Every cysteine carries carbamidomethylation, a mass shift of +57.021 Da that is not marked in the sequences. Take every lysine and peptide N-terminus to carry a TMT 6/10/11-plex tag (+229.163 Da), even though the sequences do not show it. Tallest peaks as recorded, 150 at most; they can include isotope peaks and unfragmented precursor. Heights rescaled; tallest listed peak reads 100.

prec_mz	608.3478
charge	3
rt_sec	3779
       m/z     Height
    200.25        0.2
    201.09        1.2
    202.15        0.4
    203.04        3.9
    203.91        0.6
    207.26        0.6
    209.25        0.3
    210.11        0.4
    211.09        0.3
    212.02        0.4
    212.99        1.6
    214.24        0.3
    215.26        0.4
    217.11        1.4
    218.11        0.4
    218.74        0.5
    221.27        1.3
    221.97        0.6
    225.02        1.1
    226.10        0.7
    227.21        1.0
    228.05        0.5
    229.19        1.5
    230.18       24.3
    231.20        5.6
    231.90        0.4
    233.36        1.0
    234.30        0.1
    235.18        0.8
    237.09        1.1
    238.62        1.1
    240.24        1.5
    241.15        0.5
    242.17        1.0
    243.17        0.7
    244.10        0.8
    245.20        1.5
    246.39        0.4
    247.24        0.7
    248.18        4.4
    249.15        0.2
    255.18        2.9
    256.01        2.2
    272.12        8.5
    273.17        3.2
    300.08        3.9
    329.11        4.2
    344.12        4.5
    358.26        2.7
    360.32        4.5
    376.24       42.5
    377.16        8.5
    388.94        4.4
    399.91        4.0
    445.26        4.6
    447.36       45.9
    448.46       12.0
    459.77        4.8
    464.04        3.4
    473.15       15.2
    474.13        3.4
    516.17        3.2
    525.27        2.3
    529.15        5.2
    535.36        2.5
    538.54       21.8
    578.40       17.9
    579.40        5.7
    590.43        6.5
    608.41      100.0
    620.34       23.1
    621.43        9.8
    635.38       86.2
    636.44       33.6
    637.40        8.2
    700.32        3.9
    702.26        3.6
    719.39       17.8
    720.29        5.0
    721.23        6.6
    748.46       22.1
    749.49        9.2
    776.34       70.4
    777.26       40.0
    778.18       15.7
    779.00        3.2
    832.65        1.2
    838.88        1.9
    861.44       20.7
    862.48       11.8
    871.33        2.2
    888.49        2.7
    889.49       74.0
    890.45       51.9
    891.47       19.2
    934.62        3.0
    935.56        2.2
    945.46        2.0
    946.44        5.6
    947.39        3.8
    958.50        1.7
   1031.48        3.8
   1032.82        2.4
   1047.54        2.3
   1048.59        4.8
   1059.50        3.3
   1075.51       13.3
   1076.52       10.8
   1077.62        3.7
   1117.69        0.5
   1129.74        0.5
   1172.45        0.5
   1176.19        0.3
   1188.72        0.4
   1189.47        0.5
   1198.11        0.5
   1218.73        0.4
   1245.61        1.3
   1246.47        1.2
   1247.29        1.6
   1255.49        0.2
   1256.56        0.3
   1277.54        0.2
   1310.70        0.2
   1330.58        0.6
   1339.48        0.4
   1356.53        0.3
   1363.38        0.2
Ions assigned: 635.38 y4, 889.49 b6, 776.34 b5, 890.45 b6+i, 447.36 y2, 376.24 y1, 777.26 b5+i, 636.44 y4+i, 620.34 b3, 748.46 y5, 538.54 b7(2+), 578.40 y3, 719.39 b4, 473.15 b2, 1075.51 b7, 448.46 y2+i, 1076.52 b7+i, 621.43 b3+i, 749.49 y5+i, 377.16 y1+i, 579.40 y3+i, 720.29 b4+i, 344.12 b1, 474.13 b2+i, 934.62 y6, 358.26 y1-H2O, 1047.54 y7, 935.56 y6+i
Sequence: NEFVGLWLGMAK
Confidence: firm
Alternative assignments: n/a
Chemical formula: C80[13C]8H137N17[15N]2O20S
Mass error: -0.1 ppm
Intensity explained: 63%
Organism: Mus musculus

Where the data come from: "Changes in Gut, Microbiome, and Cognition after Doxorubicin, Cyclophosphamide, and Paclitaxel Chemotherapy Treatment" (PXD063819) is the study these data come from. Origin (species): Mus musculus. Protein digestion was performed with trypsin. MS used: Orbitrap Eclipse. Low-resolution MS/MS; allow 0.5 m/z on fragment masses.